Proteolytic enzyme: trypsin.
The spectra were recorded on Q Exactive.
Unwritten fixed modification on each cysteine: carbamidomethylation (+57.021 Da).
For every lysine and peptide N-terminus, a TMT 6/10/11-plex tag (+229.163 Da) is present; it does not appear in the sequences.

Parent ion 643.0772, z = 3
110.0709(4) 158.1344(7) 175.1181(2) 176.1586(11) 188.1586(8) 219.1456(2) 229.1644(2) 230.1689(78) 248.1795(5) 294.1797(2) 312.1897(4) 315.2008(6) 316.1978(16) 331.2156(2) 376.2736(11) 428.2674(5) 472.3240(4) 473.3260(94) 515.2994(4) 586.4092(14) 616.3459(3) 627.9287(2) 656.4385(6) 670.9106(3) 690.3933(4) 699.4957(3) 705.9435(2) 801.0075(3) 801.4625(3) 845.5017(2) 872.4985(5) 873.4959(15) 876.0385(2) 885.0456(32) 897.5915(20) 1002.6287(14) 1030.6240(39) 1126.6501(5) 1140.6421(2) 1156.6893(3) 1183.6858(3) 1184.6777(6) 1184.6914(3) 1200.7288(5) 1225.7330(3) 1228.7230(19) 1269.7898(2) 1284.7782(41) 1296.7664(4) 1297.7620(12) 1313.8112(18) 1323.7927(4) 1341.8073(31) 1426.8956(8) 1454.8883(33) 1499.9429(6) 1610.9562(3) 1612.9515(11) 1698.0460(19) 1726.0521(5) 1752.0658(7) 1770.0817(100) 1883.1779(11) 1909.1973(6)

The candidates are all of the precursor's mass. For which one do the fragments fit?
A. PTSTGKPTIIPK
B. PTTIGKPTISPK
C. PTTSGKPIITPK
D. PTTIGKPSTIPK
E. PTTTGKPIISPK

A, peptide PTSTGKPTIIPK. How many b and y ions does each candidate match? 16 for A, 6 for B, 11 for C, 8 for D and 6 for E.

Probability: 99%
Annotation: 376.27 = y1, 473.33 = y2, 586.41 = y3, 699.50 = y4, 897.59 = y6, 627.93 = y7 2+, 656.44 = y8 2+, 1499.94 = y10, 801.01 = y11 2+, 428.27 = b2, 515.30 = b3, 616.35 = b4, 1030.62 = b6, 1228.72 = b8, 1341.81 = b9, 1454.89 = b10, 1323.79 = b9-H2O, 1002.63 = a6, 1200.73 = a8, 1313.81 = a9, 1426.90 = a10, 294.18 = internal-PTI-H2O, 312.19 = internal-PTI, 230.17 = tag ion